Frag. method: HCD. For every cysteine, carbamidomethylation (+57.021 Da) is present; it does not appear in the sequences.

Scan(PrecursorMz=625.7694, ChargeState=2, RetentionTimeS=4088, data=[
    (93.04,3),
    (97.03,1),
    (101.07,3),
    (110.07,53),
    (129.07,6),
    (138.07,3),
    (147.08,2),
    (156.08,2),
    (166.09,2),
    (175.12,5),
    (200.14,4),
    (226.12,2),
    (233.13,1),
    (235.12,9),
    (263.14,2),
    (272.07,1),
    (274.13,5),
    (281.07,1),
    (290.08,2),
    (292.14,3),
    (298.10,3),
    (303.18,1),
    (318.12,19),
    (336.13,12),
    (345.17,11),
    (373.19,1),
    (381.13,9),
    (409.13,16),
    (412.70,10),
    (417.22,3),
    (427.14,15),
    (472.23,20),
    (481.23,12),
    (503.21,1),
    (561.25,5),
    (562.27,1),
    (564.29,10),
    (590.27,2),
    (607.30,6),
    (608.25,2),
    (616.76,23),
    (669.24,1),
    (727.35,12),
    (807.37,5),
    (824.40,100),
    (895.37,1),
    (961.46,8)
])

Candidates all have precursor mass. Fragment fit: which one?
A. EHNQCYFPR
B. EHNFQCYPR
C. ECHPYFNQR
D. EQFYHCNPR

C, namely ECHPYFNQR. b and y ions matched to peaks: 3 for A, 2 for B, 12 for C and 2 for D.

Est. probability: 0.99
Marked peaks: 824.40 = y6+, 110.07 = imm H, 616.76 = p-H2O++, 409.13 = b3-H2O+, 427.14 = b3+, 481.23 = y7++, 727.35 = y5+, 564.29 = y4+, 412.70 = y6++, 235.12 = int(HP), 961.46 = y7+, 175.12 = y1+, 561.25 = y8++, 807.37 = y6-NH3+, 417.22 = y3+, 298.10 = int(CH), 101.07 = imm Q, 290.08 = b2+, 669.24 = b5-H2O+, 272.07 = b2-H2O+, 303.18 = y2+